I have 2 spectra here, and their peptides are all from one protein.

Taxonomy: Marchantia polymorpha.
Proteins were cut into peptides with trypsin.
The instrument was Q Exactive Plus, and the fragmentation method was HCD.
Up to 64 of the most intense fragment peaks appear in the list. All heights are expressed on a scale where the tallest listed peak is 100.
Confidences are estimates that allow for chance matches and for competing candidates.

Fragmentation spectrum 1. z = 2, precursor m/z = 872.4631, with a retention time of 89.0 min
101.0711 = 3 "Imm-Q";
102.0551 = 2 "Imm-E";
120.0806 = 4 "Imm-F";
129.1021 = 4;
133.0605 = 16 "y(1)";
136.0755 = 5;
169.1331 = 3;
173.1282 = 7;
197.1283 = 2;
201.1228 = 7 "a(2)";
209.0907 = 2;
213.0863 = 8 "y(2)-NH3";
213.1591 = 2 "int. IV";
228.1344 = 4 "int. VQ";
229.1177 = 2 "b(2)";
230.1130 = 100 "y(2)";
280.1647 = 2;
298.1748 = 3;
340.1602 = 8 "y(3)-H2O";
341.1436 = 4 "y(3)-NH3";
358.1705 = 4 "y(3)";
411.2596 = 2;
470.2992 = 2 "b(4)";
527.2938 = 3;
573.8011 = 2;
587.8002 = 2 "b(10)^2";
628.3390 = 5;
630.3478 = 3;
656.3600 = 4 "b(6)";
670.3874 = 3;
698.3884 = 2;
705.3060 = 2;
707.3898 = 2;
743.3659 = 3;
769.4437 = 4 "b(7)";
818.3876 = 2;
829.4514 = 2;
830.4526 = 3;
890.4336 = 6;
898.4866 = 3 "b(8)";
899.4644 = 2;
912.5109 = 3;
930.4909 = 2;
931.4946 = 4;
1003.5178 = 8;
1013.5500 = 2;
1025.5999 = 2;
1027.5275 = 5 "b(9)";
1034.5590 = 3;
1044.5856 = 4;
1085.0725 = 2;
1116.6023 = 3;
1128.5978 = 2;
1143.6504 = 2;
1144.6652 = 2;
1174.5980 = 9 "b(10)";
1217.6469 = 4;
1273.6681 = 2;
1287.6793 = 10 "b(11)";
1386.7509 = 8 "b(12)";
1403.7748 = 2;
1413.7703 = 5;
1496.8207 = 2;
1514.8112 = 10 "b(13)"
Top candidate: IDKLGEIEEFIVQPN
Chance of being right: 99%

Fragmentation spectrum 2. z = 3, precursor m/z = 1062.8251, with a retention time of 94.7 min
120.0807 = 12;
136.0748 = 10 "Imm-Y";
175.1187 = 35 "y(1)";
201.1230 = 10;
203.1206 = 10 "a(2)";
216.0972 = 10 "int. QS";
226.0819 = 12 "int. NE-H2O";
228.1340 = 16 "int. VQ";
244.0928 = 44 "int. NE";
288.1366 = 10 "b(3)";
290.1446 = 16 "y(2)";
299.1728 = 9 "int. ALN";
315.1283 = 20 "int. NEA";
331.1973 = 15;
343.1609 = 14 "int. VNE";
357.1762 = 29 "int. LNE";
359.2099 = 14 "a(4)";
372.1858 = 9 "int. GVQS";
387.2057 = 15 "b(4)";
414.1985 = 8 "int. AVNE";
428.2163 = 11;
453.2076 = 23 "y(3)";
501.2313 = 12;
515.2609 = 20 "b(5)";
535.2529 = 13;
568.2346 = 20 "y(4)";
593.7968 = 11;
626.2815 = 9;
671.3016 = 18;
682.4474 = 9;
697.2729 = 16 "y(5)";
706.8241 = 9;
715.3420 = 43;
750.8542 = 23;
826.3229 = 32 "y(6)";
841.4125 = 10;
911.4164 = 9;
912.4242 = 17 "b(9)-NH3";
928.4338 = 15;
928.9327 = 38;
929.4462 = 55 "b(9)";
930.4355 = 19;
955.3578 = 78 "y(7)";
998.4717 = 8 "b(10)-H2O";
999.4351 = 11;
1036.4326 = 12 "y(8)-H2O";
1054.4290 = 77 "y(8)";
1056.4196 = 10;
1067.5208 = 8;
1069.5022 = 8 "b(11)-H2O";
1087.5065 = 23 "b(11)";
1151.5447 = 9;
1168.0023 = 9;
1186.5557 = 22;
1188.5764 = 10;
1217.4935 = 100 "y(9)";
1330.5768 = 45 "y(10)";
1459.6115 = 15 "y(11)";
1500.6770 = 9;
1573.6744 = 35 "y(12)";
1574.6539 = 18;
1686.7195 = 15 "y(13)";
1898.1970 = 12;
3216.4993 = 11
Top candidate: MVGVQSNNVSAVNEALNELYVEEEDYDR
Chance of being right: 99%

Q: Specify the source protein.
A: Clathrin heavy chain (AXG93_2402s1260, A0A176VTJ1).